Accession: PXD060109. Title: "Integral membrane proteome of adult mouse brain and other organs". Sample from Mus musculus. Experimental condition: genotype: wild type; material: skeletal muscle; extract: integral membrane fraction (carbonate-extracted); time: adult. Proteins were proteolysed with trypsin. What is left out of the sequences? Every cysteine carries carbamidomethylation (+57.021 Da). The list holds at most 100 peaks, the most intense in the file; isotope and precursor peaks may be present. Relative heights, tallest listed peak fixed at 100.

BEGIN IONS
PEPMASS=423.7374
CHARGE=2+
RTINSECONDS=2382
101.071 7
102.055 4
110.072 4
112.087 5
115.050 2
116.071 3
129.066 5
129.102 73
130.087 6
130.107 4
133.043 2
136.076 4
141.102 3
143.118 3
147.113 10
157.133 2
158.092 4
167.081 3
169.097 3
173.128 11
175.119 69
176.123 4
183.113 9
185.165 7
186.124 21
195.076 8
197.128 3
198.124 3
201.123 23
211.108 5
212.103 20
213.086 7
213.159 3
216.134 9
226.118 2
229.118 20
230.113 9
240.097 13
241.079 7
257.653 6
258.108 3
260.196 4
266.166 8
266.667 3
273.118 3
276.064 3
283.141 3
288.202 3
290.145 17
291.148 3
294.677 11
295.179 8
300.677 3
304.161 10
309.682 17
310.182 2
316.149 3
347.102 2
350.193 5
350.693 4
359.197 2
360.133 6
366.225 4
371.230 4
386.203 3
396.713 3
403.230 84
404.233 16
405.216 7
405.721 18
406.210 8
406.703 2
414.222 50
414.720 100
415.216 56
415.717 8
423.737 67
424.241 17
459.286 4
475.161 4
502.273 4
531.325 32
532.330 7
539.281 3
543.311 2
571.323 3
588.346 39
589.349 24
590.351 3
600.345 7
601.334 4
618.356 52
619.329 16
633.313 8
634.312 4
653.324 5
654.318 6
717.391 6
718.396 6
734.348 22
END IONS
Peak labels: 175.119: y1, 304.161: y2, 403.230: y3, 531.325: y4, 266.166: y4²⁺, 618.356: y5, 309.682: y5²⁺, 366.225: y6²⁺, 229.118: b2, 316.149: b3, 543.311: b5, 158.092: y1-NH3, 386.203: y3-NH3, 257.653: y4-NH3²⁺, 600.345: y5-H2O, 601.334: y5-NH3, 300.677: y5-H2O²⁺, 211.108: b2-H2O, 201.123: a2, 423.737: precursor²⁺, 102.055: imm. E, 112.087: imm. R-NH3, 176.123: y1 13C, 266.667: y4²⁺ 13C, 310.182: y5²⁺ 13C, 404.233: y3 13C, 424.241: precursor²⁺ 13C, 532.330: y4 13C
Top hit: [+27.9949]-SLSKVER, 0.55; else S[+27.9949]LSKVER, 0.35
Measured neutral mass: 845.460 Da